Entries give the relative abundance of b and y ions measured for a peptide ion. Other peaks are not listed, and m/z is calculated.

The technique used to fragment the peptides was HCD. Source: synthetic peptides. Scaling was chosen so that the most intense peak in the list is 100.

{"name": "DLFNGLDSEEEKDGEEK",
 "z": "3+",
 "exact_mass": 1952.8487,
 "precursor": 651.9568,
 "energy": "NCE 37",
 "mzs": [147.11, 229.12, 276.16, 376.19, 462.22, 482.22, 547.25, 577.25, 590.25, 647.77, 704.31, 705.34, 732.82, 789.84, 834.38, 963.43, 1092.47, 1179.50, 1294.53, 1464.63],
 "intensities": [48, 100, 40, 6, 68, 4, 8, 51, 24, 28, 10, 40, 28, 7, 31, 40, 22, 36, 42, 8],
 "assignment": ["y1", "b2", "y2", "b3", "y4", "y8^2", "b5", "y5", "y10^2", "y11^2", "y12^2", "y6", "y13^2", "y14^2", "y7", "y8", "y9", "y10", "y11", "y13"]}

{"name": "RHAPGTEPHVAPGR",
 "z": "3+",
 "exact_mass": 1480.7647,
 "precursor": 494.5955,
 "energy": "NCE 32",
 "mzs": [175.12, 260.14, 310.67, 318.68, 329.19, 365.20, 367.21, 375.19, 400.23, 423.71, 492.24, 499.30, 519.28, 541.78, 577.30, 620.33, 636.36, 663.34, 733.41, 749.37, 846.42],
 "intensities": [21, 7, 7, 40, 23, 17, 92, 18, 69, 15, 43, 95, 14, 8, 14, 28, 30, 8, 24, 100, 10],
 "assignment": ["y1", "b5^2", "b6^2", "y6^2", "y3", "b3", "y7^2", "b7^2", "y4", "b8^2", "b9^2", "y5", "b5", "b10^2", "b11^2", "b6", "y6", "y13^2", "y7", "b7", "b8"]}

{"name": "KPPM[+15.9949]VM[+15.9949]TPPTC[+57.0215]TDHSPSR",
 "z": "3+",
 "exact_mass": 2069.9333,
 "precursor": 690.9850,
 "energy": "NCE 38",
 "mzs": [175.12, 226.15, 292.15, 359.20, 446.24, 579.25, 583.29, 627.78, 698.32, 799.37, 817.39, 959.40, 1060.45, 1157.50, 1254.55],
 "intensities": [46, 25, 14, 28, 57, 16, 100, 84, 42, 43, 10, 49, 13, 49, 42],
 "assignment": ["y1", "b2", "y5^2", "y3", "y4", "y10^2", "y5", "y11^2", "y6", "y7", "b7", "y8", "y9", "y10", "y11"]}

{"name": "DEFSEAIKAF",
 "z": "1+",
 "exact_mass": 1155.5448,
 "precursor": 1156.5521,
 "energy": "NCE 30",
 "mzs": [166.09, 245.08, 365.22, 392.15, 478.30, 479.18, 549.34, 608.22, 678.38, 679.26, 765.41, 792.34, 912.48, 920.44, 991.47, 1041.53],
 "intensities": [2, 34, 69, 40, 19, 20, 10, 26, 3, 100, 5, 21, 4, 2, 55, 2],
 "assignment": ["y1", "b2", "y3", "b3", "y4", "b4", "y5", "b5", "y6", "b6", "y7", "b7", "y8", "b8", "b9", "y9"]}

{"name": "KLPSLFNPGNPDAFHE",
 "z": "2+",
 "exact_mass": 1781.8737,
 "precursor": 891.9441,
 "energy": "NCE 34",
 "mzs": [148.06, 242.19, 285.12, 339.24, 426.27, 432.19, 492.21, 503.22, 539.36, 618.25, 686.42, 715.30, 771.35, 800.47, 818.42, 827.90, 829.35, 886.37, 954.54, 983.42, 1068.58, 1097.46, 1244.53, 1280.66, 1357.62, 1444.65, 1498.77, 1541.70],
 "intensities": [5, 12, 100, 2, 1, 21, 6, 23, 3, 3, 5, 59, 22, 10, 2, 4, 9, 12, 2, 85, 7, 19, 10, 2, 2, 3, 1, 2],
 "assignment": ["y1", "b2", "y2", "b3", "b4", "y3", "y9^2", "y4", "b5", "y5", "b6", "y6", "y14^2", "b7", "b15^2", "y15^2", "y7", "y8", "b9", "y9", "b10", "y10", "y11", "b12", "y12", "y13", "b14", "y14"]}

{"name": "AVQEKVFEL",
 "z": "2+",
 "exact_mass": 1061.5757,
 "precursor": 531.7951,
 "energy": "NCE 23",
 "mzs": [132.10, 171.11, 261.14, 299.17, 401.73, 408.21, 428.21, 446.74, 466.25, 496.28, 507.28, 556.31, 635.38, 655.38, 764.42, 802.45, 892.48, 931.49],
 "intensities": [40, 60, 14, 20, 3, 9, 7, 82, 17, 13, 2, 5, 13, 21, 46, 34, 100, 52],
 "assignment": ["y1", "b2", "y2", "b3", "b7^2", "y3", "b4", "y7^2", "b8^2", "y8^2", "y4", "b5", "y5", "b6", "y6", "b7", "y7", "b8"]}

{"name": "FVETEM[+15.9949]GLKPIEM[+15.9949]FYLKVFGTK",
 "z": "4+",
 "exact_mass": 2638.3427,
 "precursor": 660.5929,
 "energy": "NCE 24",
 "mzs": [147.11, 247.14, 376.19, 526.26, 530.29, 572.98, 625.34, 629.69, 678.70, 721.71, 755.40, 794.93, 798.41, 831.43, 831.75, 858.97, 944.03, 955.56, 1082.07],
 "intensities": [1, 29, 3, 1, 1, 1, 1, 1, 2, 4, 17, 4, 100, 13, 18, 3, 2, 1, 1],
 "assignment": ["y1", "b2", "b3", "b9^2", "y13^3", "y14^3", "y10^2", "y16^3", "y17^3", "y18^3", "y19^3", "y13^2", "y20^3", "y21^3", "b21^3", "y14^2", "y16^2", "y8", "y18^2"]}

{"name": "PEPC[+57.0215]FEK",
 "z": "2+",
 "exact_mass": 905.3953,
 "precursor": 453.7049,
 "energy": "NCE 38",
 "mzs": [147.11, 227.10, 276.16, 340.66, 423.22, 484.19, 583.25, 680.31, 809.35],
 "intensities": [53, 51, 25, 10, 67, 4, 55, 100, 3],
 "assignment": ["y1", "b2", "y2", "y5^2", "y3", "b4", "y4", "y5", "y6"]}

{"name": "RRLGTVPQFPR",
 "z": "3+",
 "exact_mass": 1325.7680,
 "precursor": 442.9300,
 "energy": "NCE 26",
 "mzs": [157.11, 175.12, 272.17, 292.68, 322.68, 342.22, 372.21, 390.75, 419.24, 454.77, 528.31, 547.30, 576.84, 585.84, 644.35, 683.43, 743.42],
 "intensities": [5, 10, 6, 12, 77, 29, 4, 5, 15, 34, 54, 14, 18, 25, 100, 9, 5],
 "assignment": ["b2^2", "y1", "y2", "b5^2", "y5^2", "b6^2", "y6^2", "b7^2", "y3", "b8^2", "b9^2", "y4", "b10^2", "y10^2", "y5", "b6", "y6"]}

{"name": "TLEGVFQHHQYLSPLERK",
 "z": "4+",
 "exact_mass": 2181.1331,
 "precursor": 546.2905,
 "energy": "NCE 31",
 "mzs": [147.11, 152.11, 215.14, 303.21, 321.70, 344.18, 365.22, 401.20, 421.76, 432.26, 447.55, 485.25, 500.27, 545.34, 561.63, 589.29, 594.65, 613.66, 635.85, 642.39, 647.34, 656.67, 670.82, 679.35, 694.37, 704.38, 727.36, 729.43, 768.41, 819.41, 841.94, 891.48, 919.99, 1005.57, 1133.63],
 "intensities": [34, 2, 100, 7, 36, 9, 18, 5, 3, 14, 3, 8, 6, 15, 11, 12, 6, 43, 16, 86, 4, 48, 6, 5, 11, 29, 16, 59, 9, 3, 36, 11, 5, 13, 4],
 "assignment": ["y1", "y2^2", "b2", "y2", "y5^2", "b3", "y6^2", "b4", "y7^2", "y3", "b11^3", "b12^3", "b5", "y4", "y13^3", "b10^2", "y14^3", "y15^3", "y10^2", "y5", "b6", "y16^3", "b11^2", "b17^3", "y17^3", "y11^2", "b12^2", "y6", "y12^2", "b14^2", "y13^2", "y14^2", "y15^2", "y8", "y9"]}

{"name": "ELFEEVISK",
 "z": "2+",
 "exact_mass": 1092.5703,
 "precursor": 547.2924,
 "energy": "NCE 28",
 "mzs": [147.11, 234.14, 243.13, 347.23, 352.69, 390.20, 426.23, 446.30, 482.77, 519.24, 575.34, 648.29, 704.38, 747.36, 851.45, 860.44, 964.53],
 "intensities": [8, 41, 30, 27, 1, 3, 68, 25, 3, 2, 58, 1, 81, 2, 100, 1, 3],
 "assignment": ["y1", "y2", "b2", "y3", "y6^2", "b3", "y7^2", "y4", "y8^2", "b4", "y5", "b5", "y6", "b6", "y7", "b7", "y8"]}

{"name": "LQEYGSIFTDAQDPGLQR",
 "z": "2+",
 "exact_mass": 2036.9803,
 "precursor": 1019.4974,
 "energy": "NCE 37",
 "mzs": [175.12, 242.15, 371.19, 570.34, 884.46, 999.49, 1100.53, 1247.60, 1360.69, 1504.74],
 "intensities": [9, 17, 6, 100, 10, 3, 3, 11, 3, 5],
 "assignment": ["y1", "b2", "b3", "y5", "y8", "y9", "y10", "y11", "y12", "y14"]}